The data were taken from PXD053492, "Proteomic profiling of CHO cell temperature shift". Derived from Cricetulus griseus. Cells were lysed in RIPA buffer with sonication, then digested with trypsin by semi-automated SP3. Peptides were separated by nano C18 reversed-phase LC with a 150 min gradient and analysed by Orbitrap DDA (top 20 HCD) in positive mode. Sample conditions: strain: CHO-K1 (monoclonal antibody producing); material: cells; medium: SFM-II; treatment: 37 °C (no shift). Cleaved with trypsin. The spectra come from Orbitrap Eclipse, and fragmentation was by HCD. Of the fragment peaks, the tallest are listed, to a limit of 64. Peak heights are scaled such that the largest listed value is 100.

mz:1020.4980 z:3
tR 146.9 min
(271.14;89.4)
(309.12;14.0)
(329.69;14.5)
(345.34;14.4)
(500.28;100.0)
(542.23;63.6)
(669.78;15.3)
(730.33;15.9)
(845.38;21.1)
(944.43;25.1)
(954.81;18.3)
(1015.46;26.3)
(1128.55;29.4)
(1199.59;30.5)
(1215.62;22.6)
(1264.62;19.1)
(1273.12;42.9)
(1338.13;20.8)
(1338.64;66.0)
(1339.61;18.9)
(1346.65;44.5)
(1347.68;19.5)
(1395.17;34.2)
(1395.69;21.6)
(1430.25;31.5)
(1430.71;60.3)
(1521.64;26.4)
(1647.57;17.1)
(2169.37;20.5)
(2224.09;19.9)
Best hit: AQALMDN[Deamidated]IDTFIEHLFALAVDDDPEVR
Match confidence: 60%
Other contenders: AQALMDNIDTFIEHLFALAVDDDPEVR at M+1 (prob. 20%); anything else (prob. 20%)
Either deamidation, or the instrument picked a heavier isotope.
Assignments (best match):
(271.14;89.4) <b_3>
(309.12;14.0) <?>
(329.69;14.5) <?>
(345.34;14.4) <?>
(500.28;100.0) <y_4>
(542.23;63.6) <?>
(669.78;15.3) <?>
(730.33;15.9) <y_6>
(845.38;21.1) <y_7>
(944.43;25.1) <y_8>
(954.81;18.3) <?>
(1015.46;26.3) <y_9>
(1128.55;29.4) <y_10>
(1199.59;30.5) <y_11>
(1215.62;22.6) <y_21²⁺>
(1264.62;19.1) <?>
(1273.12;42.9) <y_22²⁺>
(1338.13;20.8) <?>
(1338.64;66.0) <y_23²⁺>
(1339.61;18.9) <?>
(1346.65;44.5) <y_12>
(1347.68;19.5) <?>
(1395.17;34.2) <y_24²⁺>
(1395.69;21.6) <?>
(1430.25;31.5) <?>
(1430.71;60.3) <y_25²⁺>
(1521.64;26.4) <?>
(1647.57;17.1) <?>
(2169.37;20.5) <?>
(2224.09;19.9) <?>